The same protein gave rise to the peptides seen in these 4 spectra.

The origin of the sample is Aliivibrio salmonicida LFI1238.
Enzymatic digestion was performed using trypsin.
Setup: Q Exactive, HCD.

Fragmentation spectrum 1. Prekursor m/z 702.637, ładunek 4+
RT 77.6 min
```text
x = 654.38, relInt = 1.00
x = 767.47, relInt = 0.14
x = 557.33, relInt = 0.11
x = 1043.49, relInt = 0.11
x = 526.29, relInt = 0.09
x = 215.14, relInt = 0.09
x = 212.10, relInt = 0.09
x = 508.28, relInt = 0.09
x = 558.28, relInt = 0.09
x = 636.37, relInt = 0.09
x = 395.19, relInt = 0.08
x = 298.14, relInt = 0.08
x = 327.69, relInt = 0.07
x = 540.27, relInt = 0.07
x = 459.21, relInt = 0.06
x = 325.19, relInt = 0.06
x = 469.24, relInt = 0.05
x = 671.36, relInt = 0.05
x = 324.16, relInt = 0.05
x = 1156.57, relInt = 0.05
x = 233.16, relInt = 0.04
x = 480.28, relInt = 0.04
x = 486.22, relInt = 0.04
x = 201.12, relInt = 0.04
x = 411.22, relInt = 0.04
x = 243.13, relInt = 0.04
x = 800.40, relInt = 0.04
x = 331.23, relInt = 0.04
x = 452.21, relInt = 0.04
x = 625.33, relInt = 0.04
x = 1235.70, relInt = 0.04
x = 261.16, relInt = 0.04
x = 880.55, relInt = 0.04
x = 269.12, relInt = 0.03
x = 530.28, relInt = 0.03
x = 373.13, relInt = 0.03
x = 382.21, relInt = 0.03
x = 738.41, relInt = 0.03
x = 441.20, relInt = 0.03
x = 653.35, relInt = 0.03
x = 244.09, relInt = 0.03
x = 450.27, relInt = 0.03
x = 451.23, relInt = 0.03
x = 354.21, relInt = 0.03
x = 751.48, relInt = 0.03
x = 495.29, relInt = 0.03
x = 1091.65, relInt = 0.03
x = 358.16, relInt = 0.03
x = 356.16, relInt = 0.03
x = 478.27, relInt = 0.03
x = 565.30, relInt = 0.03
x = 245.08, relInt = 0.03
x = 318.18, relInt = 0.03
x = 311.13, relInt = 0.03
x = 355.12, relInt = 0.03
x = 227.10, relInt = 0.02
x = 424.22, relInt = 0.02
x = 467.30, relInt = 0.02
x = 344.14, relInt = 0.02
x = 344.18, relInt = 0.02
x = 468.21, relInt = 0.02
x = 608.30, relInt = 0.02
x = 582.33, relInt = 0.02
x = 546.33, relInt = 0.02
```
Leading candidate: TLEDVIEGADLFLGVSGPNLLPPEALK (90%)
What each peak is: [(654.38, "y6+"), (767.47, "y7+"), (557.33, "y5+"), (1043.49, "b10+"), (215.14, "b2+"), (212.10, "int. PN"), (508.28, "int. PPEAL"), (558.28, "b5+"), (636.37, "y6-H2O+"), (395.19, "int. PPEA"), (298.14, "int. PEA"), (327.69, "y6++"), (540.27, "b5-H2O+"), (459.21, "b4+"), (325.19, "int. PNL"), (671.36, "b6+"), (324.16, "int. PPE"), (1156.57, "b11+"), (233.16, "int. LF-CO"), (411.22, "int. PEAL"), (243.13, "int. LE"), (800.40, "b7+"), (331.23, "y3+"), (1235.70, "y12+"), (261.16, "int. LF"), (880.55, "y8+"), (269.12, "int. GPN"), (530.28, "a5+"), (373.13, "int. EGAD"), (382.21, "int. GPNL"), (441.20, "b4-H2O+"), (653.35, "b6-H2O+"), (244.09, "int. GAD"), (1091.65, "y10+"), (358.16, "int. LED"), (356.16, "int. SGPN"), (245.08, "int. ED"), (318.18, "int. FLG"), (227.10, "int. PE"), (344.14, "int. EDV"), (344.18, "b3+"), (546.33, "y10++")]

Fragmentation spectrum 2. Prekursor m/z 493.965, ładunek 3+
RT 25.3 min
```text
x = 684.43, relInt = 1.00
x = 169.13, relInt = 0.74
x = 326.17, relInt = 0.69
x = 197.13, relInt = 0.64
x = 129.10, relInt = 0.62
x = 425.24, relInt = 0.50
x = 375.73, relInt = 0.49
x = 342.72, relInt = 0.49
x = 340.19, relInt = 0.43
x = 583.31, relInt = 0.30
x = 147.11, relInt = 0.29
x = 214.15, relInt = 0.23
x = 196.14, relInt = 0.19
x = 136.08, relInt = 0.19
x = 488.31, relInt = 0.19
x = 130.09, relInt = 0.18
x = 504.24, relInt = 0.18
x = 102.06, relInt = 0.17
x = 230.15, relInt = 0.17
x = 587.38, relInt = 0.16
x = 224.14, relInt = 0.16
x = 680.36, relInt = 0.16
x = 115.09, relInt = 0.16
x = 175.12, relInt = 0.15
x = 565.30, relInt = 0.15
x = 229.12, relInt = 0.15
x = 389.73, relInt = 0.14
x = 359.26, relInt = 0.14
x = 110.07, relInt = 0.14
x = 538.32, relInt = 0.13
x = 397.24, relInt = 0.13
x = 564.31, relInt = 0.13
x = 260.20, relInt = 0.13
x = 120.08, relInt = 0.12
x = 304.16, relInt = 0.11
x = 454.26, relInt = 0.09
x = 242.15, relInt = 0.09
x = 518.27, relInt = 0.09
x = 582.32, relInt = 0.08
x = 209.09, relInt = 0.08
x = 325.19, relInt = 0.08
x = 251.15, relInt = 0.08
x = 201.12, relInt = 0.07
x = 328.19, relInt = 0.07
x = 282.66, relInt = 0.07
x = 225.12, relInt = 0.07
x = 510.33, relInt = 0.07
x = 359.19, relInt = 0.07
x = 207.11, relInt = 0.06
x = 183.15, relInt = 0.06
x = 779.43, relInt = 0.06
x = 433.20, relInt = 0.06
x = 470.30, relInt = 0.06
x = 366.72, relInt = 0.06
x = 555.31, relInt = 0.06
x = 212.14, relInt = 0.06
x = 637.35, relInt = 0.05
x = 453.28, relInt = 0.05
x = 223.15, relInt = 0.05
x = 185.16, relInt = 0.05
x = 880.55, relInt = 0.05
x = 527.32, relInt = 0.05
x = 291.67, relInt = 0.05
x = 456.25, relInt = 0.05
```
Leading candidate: QLTKEPVPVEVLK (99%)
What each peak is: [(684.43, "y6+"), (169.13, "int. PV-CO"), (326.17, "b3-NH3+"), (197.13, "int. PV"), (129.10, "y1-H2O+"), (425.24, "int. VPVE"), (342.72, "y6++"), (340.19, "b6-H2O++"), (583.31, "b5-NH3+"), (147.11, "y1+"), (214.15, "a2+"), (488.31, "y4+"), (130.09, "y1-NH3+"), (102.06, "immonium E"), (230.15, "int. TK"), (587.38, "y5+"), (224.14, "b2-H2O+"), (680.36, "b6-NH3+"), (229.12, "int. VE"), (389.73, "b7-H2O++"), (359.26, "y3+"), (538.32, "int. PVEVL"), (260.20, "y2+"), (454.26, "b4-NH3+"), (242.15, "b2+"), (582.32, "b5-H2O+"), (325.19, "b3-H2O+"), (201.12, "int. VE-CO"), (328.19, "int. VEV"), (225.12, "b2-NH3+"), (359.19, "int. TKE"), (779.43, "b7-NH3+"), (470.30, "y4-H2O+"), (212.14, "int. TK-H2O"), (453.28, "b4-H2O+"), (880.55, "y8+"), (291.67, "b5-H2O++"), (456.25, "int. TKEP")]

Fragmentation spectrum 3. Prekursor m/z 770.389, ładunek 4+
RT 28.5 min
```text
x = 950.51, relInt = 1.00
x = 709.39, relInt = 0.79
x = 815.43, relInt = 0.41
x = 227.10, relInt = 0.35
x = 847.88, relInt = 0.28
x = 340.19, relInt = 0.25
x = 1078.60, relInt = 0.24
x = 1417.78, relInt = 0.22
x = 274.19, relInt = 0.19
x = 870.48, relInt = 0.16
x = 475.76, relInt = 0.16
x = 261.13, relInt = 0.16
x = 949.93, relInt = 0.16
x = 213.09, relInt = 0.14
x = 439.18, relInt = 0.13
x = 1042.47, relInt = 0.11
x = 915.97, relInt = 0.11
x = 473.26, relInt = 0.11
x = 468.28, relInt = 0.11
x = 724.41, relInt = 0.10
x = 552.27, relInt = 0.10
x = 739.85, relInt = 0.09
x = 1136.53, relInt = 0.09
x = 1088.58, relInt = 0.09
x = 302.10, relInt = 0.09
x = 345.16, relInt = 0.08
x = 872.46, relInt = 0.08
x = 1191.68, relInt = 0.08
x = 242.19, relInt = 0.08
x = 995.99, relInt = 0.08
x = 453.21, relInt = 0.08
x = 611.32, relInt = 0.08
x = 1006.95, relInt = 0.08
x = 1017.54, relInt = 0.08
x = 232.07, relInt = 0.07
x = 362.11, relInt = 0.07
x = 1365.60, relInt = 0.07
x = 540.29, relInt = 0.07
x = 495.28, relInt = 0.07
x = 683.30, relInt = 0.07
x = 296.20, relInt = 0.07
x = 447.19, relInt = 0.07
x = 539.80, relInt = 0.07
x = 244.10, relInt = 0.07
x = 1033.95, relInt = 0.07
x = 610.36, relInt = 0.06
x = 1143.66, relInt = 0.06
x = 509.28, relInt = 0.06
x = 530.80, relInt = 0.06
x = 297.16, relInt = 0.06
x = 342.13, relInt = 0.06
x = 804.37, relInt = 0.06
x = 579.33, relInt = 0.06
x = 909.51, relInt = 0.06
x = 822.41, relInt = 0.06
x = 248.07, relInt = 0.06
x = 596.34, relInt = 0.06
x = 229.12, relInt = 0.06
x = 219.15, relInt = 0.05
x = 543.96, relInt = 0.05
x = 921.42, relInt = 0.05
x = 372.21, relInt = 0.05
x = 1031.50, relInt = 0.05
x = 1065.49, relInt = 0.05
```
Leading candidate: LM(+15.99)ADKPVVFAC(+57.02)SNPDPEIKPELAHEVR (99%)
What each peak is: [(950.51, "y8+"), (709.39, "y12++"), (815.43, "y14++"), (227.10, "int. PE"), (340.19, "int. PEI"), (1078.60, "y9+"), (1417.78, "y12+"), (274.19, "y2+"), (870.48, "b8+"), (475.76, "y8++"), (261.13, "b2+"), (213.09, "int. PD"), (439.18, "int. PDPE"), (915.97, "y16++"), (473.26, "y12+++"), (468.28, "int. PEIK"), (724.41, "y6+"), (552.27, "int. PDPEI"), (1088.58, "b10+"), (1191.68, "y10+"), (242.19, "int. IK"), (995.99, "y17++"), (611.32, "y5+"), (1017.54, "b9+"), (232.07, "int. AC(+57.02)"), (362.11, "int. C(+57.02)SN"), (540.29, "y4+"), (296.20, "int. PVV"), (447.19, "b4+"), (539.80, "y9++"), (509.28, "b9++"), (530.80, "y9-H2O++"), (342.13, "int. DPE"), (248.07, "int. C(+57.02)S"), (596.34, "y10++"), (543.96, "y14+++"), (1031.50, "y18++")]
Likely interfering peptide: EVANGFSELNDAQDQDERFK (3+, m/z 771.35): b2+ 229.12, y4+ 579.33, y6+ 822.41, y8+ 1065.49, y9+ 1136.53, y11+ 1365.60

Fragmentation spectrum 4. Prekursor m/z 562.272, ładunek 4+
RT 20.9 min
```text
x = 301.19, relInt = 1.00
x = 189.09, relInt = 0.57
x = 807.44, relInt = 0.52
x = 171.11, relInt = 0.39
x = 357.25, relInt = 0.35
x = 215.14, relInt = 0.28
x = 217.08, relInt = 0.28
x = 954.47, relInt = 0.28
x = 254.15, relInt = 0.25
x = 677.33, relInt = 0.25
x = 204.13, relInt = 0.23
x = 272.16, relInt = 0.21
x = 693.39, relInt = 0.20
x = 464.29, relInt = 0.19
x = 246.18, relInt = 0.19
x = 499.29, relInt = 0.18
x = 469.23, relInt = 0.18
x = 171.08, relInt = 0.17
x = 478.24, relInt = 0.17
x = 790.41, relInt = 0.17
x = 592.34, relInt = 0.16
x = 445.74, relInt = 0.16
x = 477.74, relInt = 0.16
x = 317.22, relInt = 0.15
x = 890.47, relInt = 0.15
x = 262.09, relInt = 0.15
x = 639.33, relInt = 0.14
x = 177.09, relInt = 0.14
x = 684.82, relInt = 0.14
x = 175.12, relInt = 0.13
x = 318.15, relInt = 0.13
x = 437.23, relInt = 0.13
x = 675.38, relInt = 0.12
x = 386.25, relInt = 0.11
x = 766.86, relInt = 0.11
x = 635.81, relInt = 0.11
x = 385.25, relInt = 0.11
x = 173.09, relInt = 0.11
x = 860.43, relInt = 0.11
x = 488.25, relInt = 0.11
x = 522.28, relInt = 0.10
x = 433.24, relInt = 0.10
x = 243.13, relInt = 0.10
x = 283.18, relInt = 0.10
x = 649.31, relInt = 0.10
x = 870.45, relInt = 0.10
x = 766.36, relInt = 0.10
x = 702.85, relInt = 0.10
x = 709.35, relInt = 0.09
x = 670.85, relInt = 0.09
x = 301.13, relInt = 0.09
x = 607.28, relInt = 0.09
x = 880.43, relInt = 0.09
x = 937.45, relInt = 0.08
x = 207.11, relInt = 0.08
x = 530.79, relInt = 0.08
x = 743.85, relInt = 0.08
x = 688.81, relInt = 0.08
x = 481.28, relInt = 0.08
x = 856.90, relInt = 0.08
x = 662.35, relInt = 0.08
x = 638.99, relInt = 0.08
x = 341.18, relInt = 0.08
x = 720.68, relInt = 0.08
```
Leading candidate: SEDFREQALHYHAYPTPGK (99%)
What each peak is: [(301.19, "y3+"), (189.09, "a2+"), (217.08, "b2+"), (677.33, "y17+++"), (204.13, "y2+"), (499.29, "y5+"), (639.33, "y16+++ M+1"), (283.18, "y3-H2O+"), (870.45, "y8+"), (607.28, "b10++"), (688.81, "b11++"), (481.28, "y5-H2O+"), (662.35, "y6+"), (638.99, "y16+++")]

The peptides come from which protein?
NADP-dependent malic enzyme (maeB, B6EMM5).

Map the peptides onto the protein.
SEDFREQALHYHAYPTPGK (2-20), TLEDVIEGADLFLGVSGPNLLPPEALK (247-273), LMADKPVVFACSNPDPEIKPELAHEVR (274-300), QLTKEPVPVEVLK (351-363).

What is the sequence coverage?
A total of 86 of 415 residues (21%).